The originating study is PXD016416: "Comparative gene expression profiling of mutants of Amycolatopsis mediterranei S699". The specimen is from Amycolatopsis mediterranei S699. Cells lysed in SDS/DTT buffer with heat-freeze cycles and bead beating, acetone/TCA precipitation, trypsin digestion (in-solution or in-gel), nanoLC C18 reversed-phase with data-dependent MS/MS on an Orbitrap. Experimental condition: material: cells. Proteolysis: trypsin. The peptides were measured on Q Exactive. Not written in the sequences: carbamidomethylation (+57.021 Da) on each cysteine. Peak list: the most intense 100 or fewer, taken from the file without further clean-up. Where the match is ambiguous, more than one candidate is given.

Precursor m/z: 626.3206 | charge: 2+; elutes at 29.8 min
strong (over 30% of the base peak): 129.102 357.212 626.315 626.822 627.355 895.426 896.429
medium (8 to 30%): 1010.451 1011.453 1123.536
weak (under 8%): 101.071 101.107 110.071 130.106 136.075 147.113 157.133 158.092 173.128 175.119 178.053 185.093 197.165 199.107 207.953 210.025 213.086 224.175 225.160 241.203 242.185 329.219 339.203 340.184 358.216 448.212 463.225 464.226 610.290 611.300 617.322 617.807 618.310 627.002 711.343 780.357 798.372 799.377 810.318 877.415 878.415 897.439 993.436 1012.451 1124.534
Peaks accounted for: 101.107 a_1; 158.092 y_1-17; 175.119 y_1; 185.093 int. PS; 213.086 int. DP; 224.175 b_2-18; 225.160 b_2-17; 242.185 b_2; 329.219 a_3; 339.203 b_3-18; 340.184 b_3-17; 357.212 b_3; 358.216 b_3 iso1; 448.212 y_9^2; 463.225 y_5; 464.226 y_5 iso1; 610.290 y_6; 617.807 prec-17^2; 618.310 prec-17^2 iso1; 626.315 prec^2; 626.822 prec^2 iso1; 711.343 y_7; 780.357 y_8-18; 798.372 y_8; 799.377 y_8 iso1; 877.415 y_9-18; 878.415 y_9-18 iso1; 895.426 y_9; 896.429 y_9 iso1; 897.439 y_9 iso2; 1010.451 y_10; 1011.453 y_10 iso1; 1012.451 y_10 iso2; 1123.536 y_11; 1124.534 y_11 iso1
Best candidate: KLDPSTFGSGSR
ID confidence: 0.99
PTMs: none; Formula: C53H86N16O19; Theoretical neutral mass: 1250.6255 Da; Matched intensity: 77%; Cleavages seen: 8 of 11; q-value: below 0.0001; Species: Amycolatopsis mediterranei; Residues whose order the peaks leave open: G8-S11